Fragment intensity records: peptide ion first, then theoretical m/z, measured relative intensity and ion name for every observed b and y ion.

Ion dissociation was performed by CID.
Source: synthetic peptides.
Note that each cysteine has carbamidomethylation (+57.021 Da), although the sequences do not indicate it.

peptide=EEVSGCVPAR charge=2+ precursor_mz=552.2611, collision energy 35
175.1190 2 y1
259.0925 7 b2
343.2088 100 y3
358.1609 5 b3
373.6843 5 y7++
423.2185 13 y8++
442.2773 24 y4
445.1929 2 b4
502.2144 2 b5
602.3079 9 y5
659.3293 24 y6
662.2450 2 b6
746.3614 44 y7
761.3134 9 b7
845.4298 14 y8

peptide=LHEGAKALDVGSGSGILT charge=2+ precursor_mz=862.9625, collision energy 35
251.1503 1 b2
380.1928 3 b3
508.2514 3 b5
634.3406 1 y7
636.3464 3 b6
661.8386 2 b14++
673.3698 5 y15++
690.3493 21 b15++
691.3621 8 y8
707.3835 2 b7
737.8910 10 y16++
746.8914 80 b16++
790.4305 9 y9
803.4334 100 b17++
806.4205 3 y17++
820.4676 12 b8
905.4575 3 y10
935.4945 15 b9
1018.5415 1 y11
1034.5629 22 b10
1089.5786 1 y12
1091.5844 4 b11
1178.6165 4 b12
1217.6736 2 y13
1235.6378 2 b13
1322.6699 2 b14
1345.7322 3 y15
1379.6914 2 b15
1474.7748 6 y16
1492.7754 2 b16

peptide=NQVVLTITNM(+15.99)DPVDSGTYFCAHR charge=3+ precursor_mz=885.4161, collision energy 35
342.1772 16 b3
441.2456 11 b4
477.7162 2 y7++
506.2269 2 y8++
543.2456 2 y4
549.7429 7 y9++
554.3297 7 b5
607.2564 3 y10++
655.3774 6 b6
656.7906 3 y11++
690.3140 4 y5
705.3170 14 y12++
762.8304 6 y13++
768.4614 7 b7
836.3481 12 y14++
853.3774 13 y6
869.5091 6 b8
893.3696 3 y15++
943.8934 100 y16++
954.4250 2 y7
983.5520 2 b9
1000.4355 41 y17++
1011.4465 3 y8
1050.9594 72 y18++
1098.4785 12 y9
1107.5013 91 y19++
1130.5874 4 b10
1157.0355 96 y20++
1206.5697 68 y21++
1213.5055 2 y10
1245.6144 2 b11
1409.6267 5 y12
1441.7356 1 b13

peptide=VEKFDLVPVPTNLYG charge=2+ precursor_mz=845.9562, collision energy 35
504.2816 4 b4
619.3086 3 b5
664.3301 81 y6
726.9085 5 b13++
731.9006 2 y13++
732.3926 26 b6
763.3985 3 y7
796.4219 2 y14++
808.4401 15 b14++
831.4611 88 b7
860.4512 100 y8
928.5139 3 b8
959.5197 26 y9
1027.5823 64 b9
1072.6038 2 y10
1187.6306 1 y11
1225.6827 2 b11
1334.6991 3 y12
1339.7256 2 b12
1452.8097 3 b13

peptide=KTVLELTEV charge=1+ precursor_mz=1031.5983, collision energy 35
442.3024 5 b4
571.3450 15 b5
684.4291 41 b6
703.3873 3 y6
785.4767 39 b7
903.5034 1 y8
914.5193 100 b8

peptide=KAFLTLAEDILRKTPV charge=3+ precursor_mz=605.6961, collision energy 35
215.1390 29 y2
316.1867 7 y3
413.7791 18 y7++
460.2918 14 b4
471.2926 21 y8++
495.2687 4 b9++
535.8138 14 y9++
551.8108 11 b10++
561.3395 18 b5
571.3324 82 y10++
627.8745 7 y11++
674.4236 7 b6
678.3983 39 y12++
686.4034 18 b12++
713.4669 11 y6
734.9403 36 y13++
745.4607 7 b7
750.4509 39 b13++
800.9747 39 b14++
808.4745 100 y14++
826.5509 7 y7
843.9931 75 y15++
849.5011 21 b15++
941.5778 4 y8
989.5302 11 b9

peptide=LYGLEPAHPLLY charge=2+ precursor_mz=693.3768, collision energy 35
277.1547 13 b2
295.1652 5 y2
334.1761 24 b3
447.2602 8 b4
505.3021 15 y4
546.2979 12 b10++
555.3031 6 y10++
576.3028 44 b5
602.8398 63 b11++
636.8348 13 y11++
642.3610 12 y5
673.3555 2 b6
713.3981 2 y6
744.3926 5 b7
810.4509 100 y7
881.4516 13 b8
939.4935 41 y8
1052.5775 6 y9
1091.5884 10 b10
1109.5990 49 y10
1204.6725 7 b11
1272.6624 1 y11

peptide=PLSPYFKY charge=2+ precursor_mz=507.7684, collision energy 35
182.0812 15 y1
211.1441 29 b2
298.1761 23 b3
310.1761 11 y2
359.1840 3 y5++
395.2289 2 b4
402.7000 21 y6++
417.2314 37 b7++
558.2922 5 b5
620.3079 4 y4
705.3607 28 b6
717.3607 49 y5
804.3926 100 y6
833.4556 28 b7
917.4767 9 y7

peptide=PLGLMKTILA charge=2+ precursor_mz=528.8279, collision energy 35
203.1390 13 y2
211.1441 20 b2
268.1656 12 b3
316.2231 2 y3
371.2200 3 b7++
381.2496 24 b4
417.2708 4 y4
427.7621 15 b8++
480.3015 9 y9++
484.3041 82 b9++
512.2901 63 b5
545.3657 13 y5
640.3851 11 b6
676.4062 41 y6
741.4327 5 b7
789.4903 6 y7
846.5117 100 y8
854.5168 46 b8
959.5958 12 y9
967.6009 7 b9

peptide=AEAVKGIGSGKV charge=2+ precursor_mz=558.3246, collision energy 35
201.0870 23 b2
246.1812 4 y2
272.1241 35 b3
303.2027 6 y3
371.1925 21 b4
373.2320 19 y8++
390.2347 6 y4
422.7662 17 y9++
447.2562 31 y5
458.2847 100 y10++
499.2875 60 b5
522.8060 19 y11++
617.3617 58 y7
669.3930 35 b7
726.4145 8 b8
745.4567 44 y8
813.4465 12 b9
844.5251 15 y9
870.4680 17 b10
915.5622 19 y10
998.5629 4 b11

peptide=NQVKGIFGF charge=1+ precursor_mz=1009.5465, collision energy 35
342.1772 40 b3
370.1761 2 y3
470.2722 7 b4
527.2936 19 b5
540.2817 3 y5
640.3777 100 b6
668.3766 80 y6
767.4450 45 y7
787.4461 82 b7
844.4676 44 b8
895.5036 5 y8

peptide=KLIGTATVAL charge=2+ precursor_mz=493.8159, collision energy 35
203.1390 35 y2
242.1863 4 b2
302.2074 6 y3
343.2158 4 b7++
355.2704 21 b3
392.7500 12 b8++
403.2551 7 y4
412.2918 5 b4
428.2686 85 b9++
474.2922 21 y5
513.3395 28 b5
575.3399 1 y6
584.3766 11 b6
632.3614 19 y7
685.4243 13 b7
745.4454 12 y8
784.4927 100 b8
855.5298 99 b9

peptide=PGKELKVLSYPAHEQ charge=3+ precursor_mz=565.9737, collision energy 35
276.1190 3 y2
283.1765 3 b3
291.1375 6 y5++
327.2027 12 b6++
372.6692 6 y6++
376.7369 16 b7++
412.2191 6 b4
413.1779 6 y3
433.2789 34 b8++
472.7273 3 y8++
476.7949 16 b9++
484.2150 6 y4
522.2615 8 y9++
525.3031 16 b5
558.3266 14 b10++
581.2678 48 y5
586.3090 5 y10++
606.8530 3 b11++
642.8510 17 y11++
653.3981 14 b6
707.3723 16 y12++
710.9010 23 b13++
744.3311 23 y6
752.4665 8 b7
771.4197 12 y13++
775.4223 100 b14++
799.9305 19 y14++
831.3632 38 y7
865.5505 3 b8
944.4472 14 y8
1043.5156 5 y9
1115.6459 3 b10